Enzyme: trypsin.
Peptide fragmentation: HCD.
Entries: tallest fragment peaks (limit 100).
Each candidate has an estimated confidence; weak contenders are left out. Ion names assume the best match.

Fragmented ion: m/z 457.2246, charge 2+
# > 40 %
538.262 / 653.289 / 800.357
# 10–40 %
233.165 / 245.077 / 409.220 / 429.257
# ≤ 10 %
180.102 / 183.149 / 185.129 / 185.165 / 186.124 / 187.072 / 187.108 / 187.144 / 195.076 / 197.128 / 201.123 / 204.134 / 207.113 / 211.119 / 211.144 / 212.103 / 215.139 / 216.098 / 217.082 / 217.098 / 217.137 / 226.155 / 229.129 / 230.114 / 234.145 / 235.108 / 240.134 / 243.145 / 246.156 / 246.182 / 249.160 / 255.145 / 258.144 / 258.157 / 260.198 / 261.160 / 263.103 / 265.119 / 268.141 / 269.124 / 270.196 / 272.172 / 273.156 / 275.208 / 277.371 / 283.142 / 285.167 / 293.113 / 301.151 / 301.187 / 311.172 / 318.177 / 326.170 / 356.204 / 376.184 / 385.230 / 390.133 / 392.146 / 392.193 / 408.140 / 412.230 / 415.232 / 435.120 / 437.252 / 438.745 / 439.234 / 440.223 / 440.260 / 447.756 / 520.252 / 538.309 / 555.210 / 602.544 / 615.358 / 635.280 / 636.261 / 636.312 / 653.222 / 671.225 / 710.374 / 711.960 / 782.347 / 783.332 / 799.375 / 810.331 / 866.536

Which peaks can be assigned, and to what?
| m/z | ion |
|---|---|
| 207.113 | internal YA-CO |
| 217.082 | internal DE-CO |
| 229.129 | y2-NH3 |
| 233.165 | a2 |
| 235.108 | internal YA |
| 245.077 | internal DE |
| 246.156 | y2 |
| 261.160 | b2 |
| 263.103 | internal FD |
| 265.119 | internal EY-CO |
| 293.113 | internal EY |
| 376.184 | b3 |
| 392.146 | internal FDE |
| 392.193 | y3-NH3 |
| 408.140 | internal DEY |
| 409.220 | y3 |
| 520.252 | y4-H2O |
| 538.262 | y4 |
| 555.210 | internal FDEY |
| 635.280 | y5-H2O |
| 636.261 | y5-NH3 |
| 653.289 | y5 |
| 782.347 | y6-H2O |
| 783.332 | y6-NH3 |
| 800.357 | y6 |

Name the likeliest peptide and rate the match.
IFDEYAR, 0.99